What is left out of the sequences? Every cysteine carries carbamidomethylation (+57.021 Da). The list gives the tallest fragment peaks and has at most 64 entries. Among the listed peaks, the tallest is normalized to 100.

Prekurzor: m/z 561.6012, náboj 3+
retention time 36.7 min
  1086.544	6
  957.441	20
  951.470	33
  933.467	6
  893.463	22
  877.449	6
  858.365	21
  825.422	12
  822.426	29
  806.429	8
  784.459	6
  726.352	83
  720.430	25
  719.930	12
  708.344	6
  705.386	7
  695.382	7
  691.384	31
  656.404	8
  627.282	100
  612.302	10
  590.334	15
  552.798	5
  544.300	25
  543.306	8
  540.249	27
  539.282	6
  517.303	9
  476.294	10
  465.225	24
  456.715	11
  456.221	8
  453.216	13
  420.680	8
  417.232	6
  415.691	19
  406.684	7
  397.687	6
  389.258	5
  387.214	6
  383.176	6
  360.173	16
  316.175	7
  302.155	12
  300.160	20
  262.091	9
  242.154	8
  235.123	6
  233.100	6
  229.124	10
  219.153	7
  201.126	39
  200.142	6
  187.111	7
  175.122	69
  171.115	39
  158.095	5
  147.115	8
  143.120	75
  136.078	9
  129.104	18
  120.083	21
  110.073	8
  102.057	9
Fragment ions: 175.12 y1 +R; 453.22 y3 +YD; 540.25 y4 +S; 627.28 y5 +S; 726.35 y6 +V; 825.42 y7 +V; 1086.54 y9 +NF; 612.30 y10^2 +H; 262.09 b3 +GGM[Oxidation]; 858.37 b8; 957.44 b9 +V; 158.10 y1-17; 708.34 y6-18; 420.68 b8-18^2; 110.07 immonium H; 120.08 immonium F; 136.08 immonium Y
Candidates:
- GGM[Oxidation]TPHNFVVSSYDR (0.99)
Modifications: oxidation on M3
Monoisotopic mass: 1681.7519 Da
Error: +17.8 ppm
Intensity explained: 39%
Bond coverage: 9 of 14
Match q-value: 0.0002
Protein's organism: Brochothrix thermosphacta
Measured neutral mass: 1681.782 Da

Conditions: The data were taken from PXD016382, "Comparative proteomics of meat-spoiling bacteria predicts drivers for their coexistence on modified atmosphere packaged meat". Sample conditions: material: bacterial cells; medium: meat simulation medium; time: exponential growth phase. For digestion, trypsin was used. Spectra were recorded on Q Exactive HF-X using HCD fragmentation.